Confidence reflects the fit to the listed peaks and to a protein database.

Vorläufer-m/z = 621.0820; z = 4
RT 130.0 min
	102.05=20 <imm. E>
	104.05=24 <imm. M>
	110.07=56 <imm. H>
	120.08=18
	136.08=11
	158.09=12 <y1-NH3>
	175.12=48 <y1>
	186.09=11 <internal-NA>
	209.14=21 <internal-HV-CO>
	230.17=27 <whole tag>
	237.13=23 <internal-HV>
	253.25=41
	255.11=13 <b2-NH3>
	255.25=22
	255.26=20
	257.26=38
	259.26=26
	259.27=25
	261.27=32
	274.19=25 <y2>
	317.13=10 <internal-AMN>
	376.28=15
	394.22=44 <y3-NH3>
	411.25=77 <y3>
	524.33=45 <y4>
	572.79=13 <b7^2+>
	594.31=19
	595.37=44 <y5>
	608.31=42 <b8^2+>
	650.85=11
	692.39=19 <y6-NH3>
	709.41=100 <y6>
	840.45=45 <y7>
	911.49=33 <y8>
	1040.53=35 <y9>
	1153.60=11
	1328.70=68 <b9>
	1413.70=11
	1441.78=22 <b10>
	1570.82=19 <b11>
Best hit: DREEK(+229.16)EQALIEAMNAIHVR
Reliability: 99%
Elemental formula: C102[13C]4H178N31[15N]O34S | Explained intensity: 75% | Bond coverage: 12 of 18 | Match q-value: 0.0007 | Measured neutral mass: 2480.299 Da

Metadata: organism=Mytilus galloprovincialis. Sample conditions: run type: fraction series; material: hemocytes; tmt mix: 5 control and 5 Vibrio splendidus infected pools; fraction: high pH fraction 5. Proteins were digested with trypsin. For these measurements the instrument was LTQ Orbitrap Elite.